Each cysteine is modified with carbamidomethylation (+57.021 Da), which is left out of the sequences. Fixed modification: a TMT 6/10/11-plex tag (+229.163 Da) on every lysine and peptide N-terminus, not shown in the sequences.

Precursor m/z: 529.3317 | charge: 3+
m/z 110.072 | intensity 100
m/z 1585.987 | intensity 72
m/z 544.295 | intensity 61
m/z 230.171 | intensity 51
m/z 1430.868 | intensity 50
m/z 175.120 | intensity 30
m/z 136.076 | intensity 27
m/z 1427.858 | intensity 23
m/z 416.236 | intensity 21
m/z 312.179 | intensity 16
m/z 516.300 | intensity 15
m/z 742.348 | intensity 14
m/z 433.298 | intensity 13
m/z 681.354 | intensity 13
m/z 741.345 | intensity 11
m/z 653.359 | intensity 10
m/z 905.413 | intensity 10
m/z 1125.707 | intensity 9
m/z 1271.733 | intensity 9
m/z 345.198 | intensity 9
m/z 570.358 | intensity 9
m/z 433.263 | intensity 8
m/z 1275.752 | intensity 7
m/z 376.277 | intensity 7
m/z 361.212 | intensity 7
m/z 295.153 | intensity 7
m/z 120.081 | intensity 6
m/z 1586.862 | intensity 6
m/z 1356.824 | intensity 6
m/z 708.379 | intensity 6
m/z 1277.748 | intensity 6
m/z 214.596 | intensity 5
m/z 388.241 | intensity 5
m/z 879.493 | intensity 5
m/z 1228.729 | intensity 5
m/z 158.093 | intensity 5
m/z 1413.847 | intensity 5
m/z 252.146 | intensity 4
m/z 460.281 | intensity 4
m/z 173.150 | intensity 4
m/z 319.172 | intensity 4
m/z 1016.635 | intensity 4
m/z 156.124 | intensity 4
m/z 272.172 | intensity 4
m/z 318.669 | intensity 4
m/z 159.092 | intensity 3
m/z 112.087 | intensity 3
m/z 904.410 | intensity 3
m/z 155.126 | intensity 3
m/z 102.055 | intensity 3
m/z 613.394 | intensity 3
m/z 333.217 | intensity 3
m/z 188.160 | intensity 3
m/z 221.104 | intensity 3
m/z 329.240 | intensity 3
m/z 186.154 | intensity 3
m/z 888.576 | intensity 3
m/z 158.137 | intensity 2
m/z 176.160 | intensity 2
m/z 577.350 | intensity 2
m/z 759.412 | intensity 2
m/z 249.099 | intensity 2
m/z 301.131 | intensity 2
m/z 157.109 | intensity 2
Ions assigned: y1+ +K = 376.277 | y2+ +G = 433.298 | y3+ +H = 570.358 | y7++ = 613.394 | b1+ +M = 361.212 | b2+ +V = 460.281 | b4+ +AK = 888.576 | b5+ +Q = 1016.635 | b6++ +H = 577.350 | a1+ = 333.217 | parent+ = 1585.987 | H immonium = 110.072 | whole tag = 230.171
Putative peptide: MVAKQHGK, probability 99%
Chemical formula: C62[13C]12H127N16[15N]3O16S | Theoretical neutral mass: 1584.9743 Da | Precursor error: -0.6 ppm | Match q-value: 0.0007 | Organism: Homo sapiens | Residues whose order the peaks leave open: A3-K4

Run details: Material from Homo sapiens was analysed. The sample: strain: iPSC line with NKX2-1 GFP and SFTPC tdTomato reporters; material: iPSC-derived alveolar epithelial type 2 cells; genotype: doxycycline-inducible KRAS G12D in AAVS1; extract: whole proteome; tmt mix: doxycycline vs vehicle. The proteins underwent trypsin digestion. Mass spectrometer: Q Exactive HF-X. Processing: isotope clusters collapsed and converted to charge 1; other peaks left as measured.